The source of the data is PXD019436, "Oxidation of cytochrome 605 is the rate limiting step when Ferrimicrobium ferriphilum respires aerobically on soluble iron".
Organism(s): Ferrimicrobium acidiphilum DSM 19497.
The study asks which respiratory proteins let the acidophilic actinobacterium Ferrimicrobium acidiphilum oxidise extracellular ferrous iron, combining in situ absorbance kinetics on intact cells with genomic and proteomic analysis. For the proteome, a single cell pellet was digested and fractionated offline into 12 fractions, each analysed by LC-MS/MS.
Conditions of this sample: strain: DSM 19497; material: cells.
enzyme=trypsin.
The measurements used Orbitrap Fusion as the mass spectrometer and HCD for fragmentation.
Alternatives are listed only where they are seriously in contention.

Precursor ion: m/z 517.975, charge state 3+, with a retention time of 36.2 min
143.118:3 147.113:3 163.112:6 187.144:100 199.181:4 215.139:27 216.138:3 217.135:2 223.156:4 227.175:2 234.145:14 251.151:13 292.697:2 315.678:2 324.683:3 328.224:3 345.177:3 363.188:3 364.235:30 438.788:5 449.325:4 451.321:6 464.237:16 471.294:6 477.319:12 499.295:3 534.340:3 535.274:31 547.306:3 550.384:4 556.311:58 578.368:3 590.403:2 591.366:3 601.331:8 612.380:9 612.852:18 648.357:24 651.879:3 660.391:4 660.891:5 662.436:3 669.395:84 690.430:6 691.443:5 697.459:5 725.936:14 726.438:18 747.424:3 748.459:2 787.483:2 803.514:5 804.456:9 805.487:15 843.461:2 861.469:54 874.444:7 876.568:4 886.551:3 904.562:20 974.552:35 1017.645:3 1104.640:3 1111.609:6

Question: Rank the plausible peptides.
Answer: TLLLHLGGVLATESK
Certainty: almost certain, 99%

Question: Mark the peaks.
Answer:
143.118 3 ?
147.113 3 y1
163.112 6 ?
187.144 100 a2
199.181 4 internal LL-28
215.139 27 b2
216.138 3 ?
217.135 2 ?
223.156 4 internal LH-28
227.175 2 internal LL
234.145 14 y2
251.151 13 internal LH
292.697 2 ?
315.678 2 y6-18(2+)
324.683 3 y6(2+)
328.224 3 b3
345.177 3 y3-18
363.188 3 y3
364.235 30 internal LLH
438.788 5 ?
449.325 4 ?
451.321 6 ?
464.237 16 y4
471.294 6 ?
477.319 12 internal LLLH
499.295 3 ?
534.340 3 ?
535.274 31 y5
547.306 3 y11-18(2+)
550.384 4 ?
556.311 58 y11(2+)
578.368 3 b5
590.403 2 ?
591.366 3 ?
601.331 8 ?
612.380 9 ?
612.852 18 y12(2+)
648.357 24 y6
651.879 3 ?
660.391 4 y13-18(2+)
660.891 5 y13-18(2+) isotope
662.436 3 ?
669.395 84 y13(2+)
690.430 6 ?
691.443 5 ?
697.459 5 ?
725.936 14 y14(2+)
726.438 18 y14(2+) isotope
747.424 3 y7
748.459 2 ?
787.483 2 b8-18
803.514 5 ?
804.456 9 ?
805.487 15 b8
843.461 2 y9-18
861.469 54 y9
874.444 7 ?
876.568 4 a9
886.551 3 b9-18
904.562 20 b9
974.552 35 y10
1017.645 3 b10
1104.640 3 ?
1111.609 6 y11